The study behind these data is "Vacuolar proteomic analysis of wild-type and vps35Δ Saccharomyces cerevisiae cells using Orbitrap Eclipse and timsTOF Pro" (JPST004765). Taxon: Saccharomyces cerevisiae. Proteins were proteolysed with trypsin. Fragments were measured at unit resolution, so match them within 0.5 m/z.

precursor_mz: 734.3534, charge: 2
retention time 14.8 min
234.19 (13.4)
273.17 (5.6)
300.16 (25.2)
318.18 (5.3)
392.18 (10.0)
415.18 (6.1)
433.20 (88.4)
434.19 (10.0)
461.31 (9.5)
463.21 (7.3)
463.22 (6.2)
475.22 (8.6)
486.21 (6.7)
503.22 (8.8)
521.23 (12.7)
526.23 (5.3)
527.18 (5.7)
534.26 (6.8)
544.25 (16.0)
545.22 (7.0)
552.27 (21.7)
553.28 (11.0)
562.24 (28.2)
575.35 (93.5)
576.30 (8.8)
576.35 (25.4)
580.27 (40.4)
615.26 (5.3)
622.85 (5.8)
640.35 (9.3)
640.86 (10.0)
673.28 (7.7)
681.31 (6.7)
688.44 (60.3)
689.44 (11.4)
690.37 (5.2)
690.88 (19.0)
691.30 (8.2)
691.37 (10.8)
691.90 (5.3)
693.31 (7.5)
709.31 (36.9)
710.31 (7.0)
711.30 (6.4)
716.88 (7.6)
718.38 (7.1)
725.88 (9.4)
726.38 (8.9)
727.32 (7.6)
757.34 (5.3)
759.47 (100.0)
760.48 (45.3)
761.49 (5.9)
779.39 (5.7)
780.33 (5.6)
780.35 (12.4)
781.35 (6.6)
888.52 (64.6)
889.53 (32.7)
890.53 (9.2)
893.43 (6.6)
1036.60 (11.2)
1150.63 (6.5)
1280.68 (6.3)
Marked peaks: 234.19 (y2+), 300.16 (b3-H2O+), 318.18 (b3+), 415.18 (b4-H2O+), 433.20 (b4+), 434.19 (b4+ iso1), 461.31 (y4+), 552.27 (a5+), 562.24 (b5-H2O+), 575.35 (y5+), 576.30 (y5+ iso1), 580.27 (b5+), 640.35 (y11++), 681.31 (a6+), 688.44 (y6+), 689.44 (y6+ iso1), 690.88 (y12++), 691.30 (b6-H2O+), 709.31 (b6+), 710.31 (b6+ iso1), 759.47 (y7+), 760.48 (y7+ iso1), 780.35 (b7+), 781.35 (b7+ iso1), 888.52 (y8+), 889.53 (y8+ iso1), 893.43 (b8+), 1150.63 (y10+)
Proposed peptide: STEDFEAINNISK
Match confidence: firm
Mods: none
Theoretical neutral mass: 1466.6889 Da
Precursor error: +2.3 ppm
Protein match: Glycerol 2-dehydrogenase (NADP(+)) (GCY1, P14065)
Measured neutral mass: 1466.692 Da
Termini: one end was not made by the enzyme
Stretches of unproven order: N10-I11, S12-K13